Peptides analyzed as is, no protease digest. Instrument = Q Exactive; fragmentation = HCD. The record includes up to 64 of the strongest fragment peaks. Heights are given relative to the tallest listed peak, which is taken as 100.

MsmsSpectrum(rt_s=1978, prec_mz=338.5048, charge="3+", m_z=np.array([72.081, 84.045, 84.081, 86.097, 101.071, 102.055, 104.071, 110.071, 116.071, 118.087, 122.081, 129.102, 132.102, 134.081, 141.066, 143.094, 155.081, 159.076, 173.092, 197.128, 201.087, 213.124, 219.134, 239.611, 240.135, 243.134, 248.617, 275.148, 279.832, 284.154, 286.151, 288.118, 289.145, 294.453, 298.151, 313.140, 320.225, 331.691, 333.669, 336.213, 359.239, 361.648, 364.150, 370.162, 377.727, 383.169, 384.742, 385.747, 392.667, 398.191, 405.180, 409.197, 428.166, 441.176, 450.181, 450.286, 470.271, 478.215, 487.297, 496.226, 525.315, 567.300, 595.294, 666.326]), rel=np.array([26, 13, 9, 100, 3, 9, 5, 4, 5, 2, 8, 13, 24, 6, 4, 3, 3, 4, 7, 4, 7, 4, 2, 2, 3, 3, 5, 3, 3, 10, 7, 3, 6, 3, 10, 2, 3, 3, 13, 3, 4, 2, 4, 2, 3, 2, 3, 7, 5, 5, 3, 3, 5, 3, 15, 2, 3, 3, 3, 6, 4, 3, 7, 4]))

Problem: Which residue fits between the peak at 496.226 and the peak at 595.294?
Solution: Peak-to-peak difference 99.068; matches valine (V), residue mass 99.068.

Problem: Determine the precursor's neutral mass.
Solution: That works out to 1012.493 Da: (m/z − 1.00728) × 3.

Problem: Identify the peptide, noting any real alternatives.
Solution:
#1 RDHSVAESL (0.99)

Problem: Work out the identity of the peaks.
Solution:
72.08 V immonium
84.05 E-H2O immonium
86.10 L/I immonium
102.06 E immonium
110.07 H immonium
132.10 y1
173.09 internal AE-CO
201.09 internal AE
219.13 y2
239.61 b4-H2O 2+
248.62 b4 2+
288.12 internal AES
289.15 b5-H2O 2+
298.15 b5 2+
333.67 b6 2+
398.19 b7 2+
409.20 b3
478.22 b4-H2O
496.23 b4
567.30 a5
595.29 b5
666.33 b6

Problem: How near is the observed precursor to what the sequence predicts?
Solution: From the calculated m/z, 338.5052, an error of -1.2 ppm follows.